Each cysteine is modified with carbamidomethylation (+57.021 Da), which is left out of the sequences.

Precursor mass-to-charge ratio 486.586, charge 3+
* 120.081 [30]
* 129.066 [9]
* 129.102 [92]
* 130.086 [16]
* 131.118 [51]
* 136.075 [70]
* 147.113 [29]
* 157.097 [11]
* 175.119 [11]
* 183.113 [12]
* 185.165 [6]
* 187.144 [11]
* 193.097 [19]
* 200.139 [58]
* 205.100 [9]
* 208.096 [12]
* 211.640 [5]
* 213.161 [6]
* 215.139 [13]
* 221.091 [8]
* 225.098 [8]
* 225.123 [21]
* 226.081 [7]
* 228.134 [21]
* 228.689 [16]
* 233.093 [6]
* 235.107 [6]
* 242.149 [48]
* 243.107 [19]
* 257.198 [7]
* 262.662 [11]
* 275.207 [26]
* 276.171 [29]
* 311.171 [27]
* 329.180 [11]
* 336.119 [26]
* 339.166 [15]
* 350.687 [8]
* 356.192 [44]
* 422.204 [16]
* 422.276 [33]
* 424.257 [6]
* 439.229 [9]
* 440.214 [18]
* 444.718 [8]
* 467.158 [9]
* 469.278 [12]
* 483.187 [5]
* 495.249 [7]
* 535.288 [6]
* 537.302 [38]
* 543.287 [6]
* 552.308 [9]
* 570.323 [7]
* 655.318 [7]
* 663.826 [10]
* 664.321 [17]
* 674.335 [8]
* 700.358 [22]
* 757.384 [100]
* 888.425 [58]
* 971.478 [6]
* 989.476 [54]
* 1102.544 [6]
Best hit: LQNLTMGYDFKK (confidence 0.99)
Modified residues: none
Formula: C66H104N16O19S
Share of listed intensity explained: 82%
Cleavages seen: 10 of 11
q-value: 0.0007
Precursor neutral mass: 1456.736 Da
Fragment matches:
F immonium	120.081
y1-H2O	129.102
y1-NH3	130.086
Y immonium	136.075
y1	147.113
internal LT-CO	187.144
internal GY-CO	193.097
internal NL-CO	200.139
internal TM-CO	205.100
y3++	211.640
internal LT	215.139
internal GY	221.091
b2-NH3	225.123
internal NL	228.134
internal TM	233.093
b2	242.149
internal QN	243.107
y2-H2O	257.198
y2	275.207
internal FK	276.171
internal NLT-H2O	311.171
internal NLT	329.180
internal GYD	336.119
b3-NH3	339.166
y5++	350.687
b3	356.192
y3	422.276
y7++	444.718
internal MGYD	467.158
b4	469.278
internal GYDF	483.187
y8++	495.249
y4	537.302
b5-H2O	552.308
b5	570.323
y11-H2O++	663.826
y11-NH3++	664.321
y5	700.358
y6	757.384
y7	888.425
y8-H2O	971.478
y8	989.476
y9	1102.544

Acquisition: Protein cleavage by trypsin. Run on Q Exactive HF, fragmented with HCD.